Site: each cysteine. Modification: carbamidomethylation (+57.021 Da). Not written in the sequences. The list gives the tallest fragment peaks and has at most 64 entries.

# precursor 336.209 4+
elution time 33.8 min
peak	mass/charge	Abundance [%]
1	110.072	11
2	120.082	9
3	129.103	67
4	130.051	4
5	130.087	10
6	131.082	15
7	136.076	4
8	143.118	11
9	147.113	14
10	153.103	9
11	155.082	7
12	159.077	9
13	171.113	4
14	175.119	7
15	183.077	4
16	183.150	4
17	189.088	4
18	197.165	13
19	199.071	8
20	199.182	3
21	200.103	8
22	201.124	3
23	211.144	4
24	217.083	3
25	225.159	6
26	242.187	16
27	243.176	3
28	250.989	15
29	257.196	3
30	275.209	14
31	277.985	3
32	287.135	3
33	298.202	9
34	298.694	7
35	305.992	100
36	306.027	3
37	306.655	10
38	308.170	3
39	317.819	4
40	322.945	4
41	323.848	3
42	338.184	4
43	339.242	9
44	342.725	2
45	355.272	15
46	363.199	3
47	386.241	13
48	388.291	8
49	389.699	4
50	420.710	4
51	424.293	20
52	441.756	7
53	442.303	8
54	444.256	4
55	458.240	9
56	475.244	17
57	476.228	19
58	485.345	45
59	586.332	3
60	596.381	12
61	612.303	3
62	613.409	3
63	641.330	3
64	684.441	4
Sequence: KLLSESAQPLKK
Reliability: 99%
Not ruled out: -
Backbone bonds with an ion: 10 of 11
Organism: Homo sapiens
Precursor neutral mass: 1340.807 Da
Residues whose order the peaks leave open: K1-L2
Fragment ions: {"y1-H2O": 129.103, "y4": 485.345, "b4-H2O": 424.293, "b2": 242.187, "b3": 355.272, "y1": 147.113, "y2": 275.209, "y7++": 386.241, "y5-NH3": 596.381, "y1-NH3": 130.087, "internal PLK": 339.242, "b4": 442.303, "y3": 388.291, "y8-H2O++": 441.756, "y5-NH3++": 298.694, "b2-NH3": 225.159, "y6": 684.441, "y2-H2O": 257.196, "y4++": 243.176, "internal SAQ": 287.135, "y5": 613.409, "y6++": 342.725}

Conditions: Taxon: Homo sapiens. Digest: trypsin. Tandem mass spectra were obtained by HCD.